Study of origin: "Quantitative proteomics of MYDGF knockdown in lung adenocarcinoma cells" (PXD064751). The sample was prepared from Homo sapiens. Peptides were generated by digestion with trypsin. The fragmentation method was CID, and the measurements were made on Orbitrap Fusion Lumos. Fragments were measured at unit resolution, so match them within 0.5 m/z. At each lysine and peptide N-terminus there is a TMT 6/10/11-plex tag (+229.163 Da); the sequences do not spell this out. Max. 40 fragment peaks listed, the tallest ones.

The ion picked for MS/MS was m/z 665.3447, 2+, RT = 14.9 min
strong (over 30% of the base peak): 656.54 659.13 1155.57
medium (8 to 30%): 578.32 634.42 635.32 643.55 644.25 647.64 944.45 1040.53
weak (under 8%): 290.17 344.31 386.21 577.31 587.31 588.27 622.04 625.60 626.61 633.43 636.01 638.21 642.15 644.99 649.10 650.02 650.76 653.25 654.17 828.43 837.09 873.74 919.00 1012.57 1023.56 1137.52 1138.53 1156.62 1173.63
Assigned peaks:
ion	m/z
y2 +DR	290.17
y5 +GTE	577.31
y6 +G	634.42
y8 +YF	944.45
b1 +R	386.21
b7	1040.53
b8 +D	1155.57
b8++	578.32
b7-NH3	1023.56
b8-H2O	1137.52
b8-NH3	1138.53
parent-H2O++	656.54
b8 13C	1156.62
Peptide call: RYFGGTEDR
Match confidence: 98%
Other possibilities: nothing close
Modifications: only the fixed ones
Molecular formula: C55[13C]4H89N16[15N]O18
Calculated monoisotopic mass: 1328.6676 Da
Protein match: Fascin (FSCN1, Q16658)
Location: 110-118
Order not shown by the fragments: Y2-F3, G5-E7